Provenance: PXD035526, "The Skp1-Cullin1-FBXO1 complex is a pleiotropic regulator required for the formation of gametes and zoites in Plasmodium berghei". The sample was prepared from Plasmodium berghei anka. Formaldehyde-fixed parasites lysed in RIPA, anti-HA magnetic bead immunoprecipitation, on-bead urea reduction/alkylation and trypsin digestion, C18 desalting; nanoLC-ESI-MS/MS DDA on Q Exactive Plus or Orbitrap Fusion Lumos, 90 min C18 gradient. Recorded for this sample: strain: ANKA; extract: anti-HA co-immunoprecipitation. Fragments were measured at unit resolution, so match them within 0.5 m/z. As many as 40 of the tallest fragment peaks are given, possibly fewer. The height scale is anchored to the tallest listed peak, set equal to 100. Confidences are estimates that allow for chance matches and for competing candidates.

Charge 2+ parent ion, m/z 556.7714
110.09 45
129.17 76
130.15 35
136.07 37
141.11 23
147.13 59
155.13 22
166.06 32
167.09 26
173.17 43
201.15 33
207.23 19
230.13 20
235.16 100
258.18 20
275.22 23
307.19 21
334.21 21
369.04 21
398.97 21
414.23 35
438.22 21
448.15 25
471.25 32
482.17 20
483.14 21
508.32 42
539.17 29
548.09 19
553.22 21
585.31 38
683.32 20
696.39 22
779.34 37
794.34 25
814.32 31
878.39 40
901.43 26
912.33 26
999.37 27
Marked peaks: 129.17 y1-H2O, 147.13 y1, 173.17 a2, 201.15 b2, 258.18 y2-NH3, 275.22 y2, 471.25 y4-H3PO4, 548.09 parent-H2O++, 585.31 y5-H3PO4, 683.32 y5, 794.34 y6-NH3, 814.32 y7-H3PO4, 901.43 y8-H3PO4, 912.33 y7, 999.37 y8
Leading candidate: LSTQNT(+79.97)LQK
Estimated confidence: 99%
Modifications: phosphorylation on T6 | Error: +0.7 ppm | Backbone bonds with an ion: 5 of 8 | Measured neutral mass: 1111.528 Da